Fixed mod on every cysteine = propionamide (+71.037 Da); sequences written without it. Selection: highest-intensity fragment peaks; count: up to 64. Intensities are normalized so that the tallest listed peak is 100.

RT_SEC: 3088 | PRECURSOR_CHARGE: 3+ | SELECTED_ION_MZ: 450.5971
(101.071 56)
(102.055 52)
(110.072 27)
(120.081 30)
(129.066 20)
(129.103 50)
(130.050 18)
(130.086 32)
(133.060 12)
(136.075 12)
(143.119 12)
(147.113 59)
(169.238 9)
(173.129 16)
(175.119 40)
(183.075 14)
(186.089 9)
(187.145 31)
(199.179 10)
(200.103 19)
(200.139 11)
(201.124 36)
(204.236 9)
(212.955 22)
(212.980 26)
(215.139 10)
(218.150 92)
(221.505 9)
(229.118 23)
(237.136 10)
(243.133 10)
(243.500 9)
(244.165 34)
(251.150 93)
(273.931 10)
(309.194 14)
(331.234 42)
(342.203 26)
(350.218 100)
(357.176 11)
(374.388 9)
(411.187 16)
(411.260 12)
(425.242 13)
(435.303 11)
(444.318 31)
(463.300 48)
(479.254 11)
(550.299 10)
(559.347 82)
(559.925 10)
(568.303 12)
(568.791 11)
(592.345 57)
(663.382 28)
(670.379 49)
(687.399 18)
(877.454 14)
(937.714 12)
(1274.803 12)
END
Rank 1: LHVLEAQDLIAK
Certainty: 0.99
Other candidates: none
Modified residues: none; Molecular formula: C61H104N16O18; Calculated mass: 1348.7715 Da; Species: Bos taurus; Observed mass: 1348.769 Da; Order not fixed by the main ion series: L1-H2
Marked peaks: 101.071 imm Q, 102.055 imm E, 110.072 imm H, 129.103 y1-H2O, 130.086 y1-NH3, 147.113 y1, 200.103 AQ internal, 200.139 y2-H2O, 201.124 y2-NH3, 215.139 LE-CO internal, 218.150 y2, 229.118 DL internal, 237.136 HV internal, 243.133 LE internal, 251.150 b2, 331.234 y3, 342.203 VLE internal, 350.218 b3, 357.176 QDL internal, 444.318 y4, 463.300 b4, 559.347 y5, 592.345 b5, 663.382 b6, 670.379 y6-NH3, 687.399 y6

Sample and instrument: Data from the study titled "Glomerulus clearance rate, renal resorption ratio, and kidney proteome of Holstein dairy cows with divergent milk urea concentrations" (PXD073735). Organism(s): Bos taurus. Sample conditions: strain: German Holstein; material: kidney cortex and medulla; medium: total mixed ration, 15% crude protein. Protease used: trypsin. Source instrument: Q Exactive HF.